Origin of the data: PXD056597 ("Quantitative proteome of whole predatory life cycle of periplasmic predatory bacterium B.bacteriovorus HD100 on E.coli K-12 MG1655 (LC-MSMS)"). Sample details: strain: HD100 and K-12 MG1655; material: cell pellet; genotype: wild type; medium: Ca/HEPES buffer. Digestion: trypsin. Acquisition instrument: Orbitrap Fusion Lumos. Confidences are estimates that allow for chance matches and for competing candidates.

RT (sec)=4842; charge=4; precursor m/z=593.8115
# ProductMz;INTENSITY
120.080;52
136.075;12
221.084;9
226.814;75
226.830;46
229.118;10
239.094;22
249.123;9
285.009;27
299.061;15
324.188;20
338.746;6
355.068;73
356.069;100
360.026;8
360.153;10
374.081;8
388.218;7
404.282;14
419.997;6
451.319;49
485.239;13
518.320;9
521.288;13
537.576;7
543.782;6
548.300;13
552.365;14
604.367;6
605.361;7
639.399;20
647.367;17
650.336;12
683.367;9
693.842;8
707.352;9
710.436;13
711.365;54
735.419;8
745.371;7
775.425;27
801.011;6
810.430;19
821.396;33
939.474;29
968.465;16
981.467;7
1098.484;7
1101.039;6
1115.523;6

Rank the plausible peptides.
(tmtpro)-SEEGNFFYGVEVASTK(tmtpro) (prob. 99%)

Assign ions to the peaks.
451.32  y1 +K(tmtpro)
552.37  y2 +T
639.40  y3 +S
710.44  y4 +A
521.29  b2 +(tmtpro)-SE
650.34  b3 +E
707.35  b4 +G
821.40  b5 +N
968.47  b6 +F
1115.52  b7 +F
120.08  immonium F
136.08  immonium Y

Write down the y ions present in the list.
y1, y2, y3 and y4.

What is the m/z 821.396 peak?
m/z 821.396 represents b5, namely the first 5 residues (SEEGN), charge 1+.